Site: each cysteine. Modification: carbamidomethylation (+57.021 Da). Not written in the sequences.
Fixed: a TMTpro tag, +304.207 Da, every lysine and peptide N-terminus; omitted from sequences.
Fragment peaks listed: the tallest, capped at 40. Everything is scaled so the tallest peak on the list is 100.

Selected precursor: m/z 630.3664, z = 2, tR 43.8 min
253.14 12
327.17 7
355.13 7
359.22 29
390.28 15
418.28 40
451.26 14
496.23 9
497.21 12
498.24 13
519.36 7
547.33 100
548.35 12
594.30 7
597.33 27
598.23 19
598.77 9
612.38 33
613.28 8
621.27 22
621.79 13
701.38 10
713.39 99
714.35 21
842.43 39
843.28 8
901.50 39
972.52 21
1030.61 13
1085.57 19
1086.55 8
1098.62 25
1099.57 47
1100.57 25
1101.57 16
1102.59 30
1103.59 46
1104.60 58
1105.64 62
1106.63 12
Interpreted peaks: 547.33 (b2), 713.39 (y7), 418.28 (b1), 842.43 (y8), 901.50 (b6), 359.22 (y3), 621.27 (p-H2O(2+)), 714.35 (y7 13C), 972.52 (b7), 1085.57 (b8), 390.28 (a1), 548.35 (b2 13C), 701.38 (b4), 1086.55 (b8 13C), 843.28 (y8 13C), 519.36 (a2)
Leading candidate: IEPGAEALR
Estimated probability: 0.99
Modifications: only the fixed ones | Intensity explained: 48% | Protein match: Kinesin-like protein KIF18B (KIF18B, Q86Y91) | Location: 548-556 | Residues whose order the peaks leave open: P3-G4, A5-E6

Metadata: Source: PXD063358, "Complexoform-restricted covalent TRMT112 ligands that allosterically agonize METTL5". Sampled organism(s): Homo sapiens. Enzyme: trypsin. Precursor fragmentation: CID. Fragment tolerance: 0.5 m/z.